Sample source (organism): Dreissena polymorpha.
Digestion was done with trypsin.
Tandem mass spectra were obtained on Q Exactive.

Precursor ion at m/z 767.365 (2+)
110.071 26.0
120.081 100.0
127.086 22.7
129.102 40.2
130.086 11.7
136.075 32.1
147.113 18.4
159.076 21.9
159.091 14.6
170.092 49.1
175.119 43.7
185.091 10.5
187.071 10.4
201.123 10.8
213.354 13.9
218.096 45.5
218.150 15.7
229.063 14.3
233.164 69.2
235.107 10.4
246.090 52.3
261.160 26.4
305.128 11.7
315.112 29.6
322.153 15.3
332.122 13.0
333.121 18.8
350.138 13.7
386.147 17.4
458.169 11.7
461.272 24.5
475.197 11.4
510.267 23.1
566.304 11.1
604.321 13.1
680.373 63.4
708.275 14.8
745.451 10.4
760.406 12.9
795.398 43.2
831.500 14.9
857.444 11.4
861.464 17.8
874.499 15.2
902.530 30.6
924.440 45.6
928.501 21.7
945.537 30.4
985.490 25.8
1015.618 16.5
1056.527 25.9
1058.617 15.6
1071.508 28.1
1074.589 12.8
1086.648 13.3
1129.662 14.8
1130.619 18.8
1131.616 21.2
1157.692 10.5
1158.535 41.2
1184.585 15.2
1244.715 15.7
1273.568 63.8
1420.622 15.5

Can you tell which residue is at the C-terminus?
Arginine, written R.

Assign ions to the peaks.
- 120.08: Imm-F
- 136.08: Imm-Y
- 175.12: y1
- 233.16: a2
- 261.16: b2
- 510.27: y4
- 680.37: y6
- 795.40: y7
- 924.44: y8
- 1071.51: y9
- 1158.54: y10
- 1273.57: y11

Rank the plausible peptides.
IFDSFEDGIYATR [99%]

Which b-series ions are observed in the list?
b2.